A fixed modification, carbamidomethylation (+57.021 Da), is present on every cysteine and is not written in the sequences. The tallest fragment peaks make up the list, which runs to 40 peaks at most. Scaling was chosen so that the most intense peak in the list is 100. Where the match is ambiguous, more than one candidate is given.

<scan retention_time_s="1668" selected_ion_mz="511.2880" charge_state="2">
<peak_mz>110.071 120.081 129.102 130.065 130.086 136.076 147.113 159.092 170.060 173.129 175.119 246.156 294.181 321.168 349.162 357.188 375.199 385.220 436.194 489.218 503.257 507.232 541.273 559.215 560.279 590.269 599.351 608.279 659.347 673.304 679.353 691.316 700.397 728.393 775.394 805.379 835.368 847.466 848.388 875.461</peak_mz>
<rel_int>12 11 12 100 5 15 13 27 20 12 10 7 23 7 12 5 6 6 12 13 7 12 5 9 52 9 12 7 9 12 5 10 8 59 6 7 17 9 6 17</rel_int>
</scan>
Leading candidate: RLDTLEFK
Certainty: 99%
Mods: none
Monoisotopic mass: 1020.5604 Da
Protein's organism: Homo sapiens
Observed mass: 1020.561 Da
Fragment assignments: 120.081 [immonium F], 129.102 [y1-H2O], 130.086 [y1-NH3], 147.113 [y1], 294.181 [y2], 385.220 [b3], 599.351 [b5], 700.397 [a6], 728.393 [b6], 847.466 [a7], 875.461 [b7]

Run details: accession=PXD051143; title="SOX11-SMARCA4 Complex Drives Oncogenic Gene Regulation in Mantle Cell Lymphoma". The sample was sourced from Homo sapiens. Sample conditions: strain: JVM2; material: nuclear protein extract; genotype: BioID2 only (control); treatment: doxycycline 0.1 ug/mL and biotin 50 uM; time: 24 h; extract: streptavidin pull-down of biotinylated proteins. The sample was digested using trypsin. Instrument: Orbitrap Fusion Lumos (fragmentation by HCD).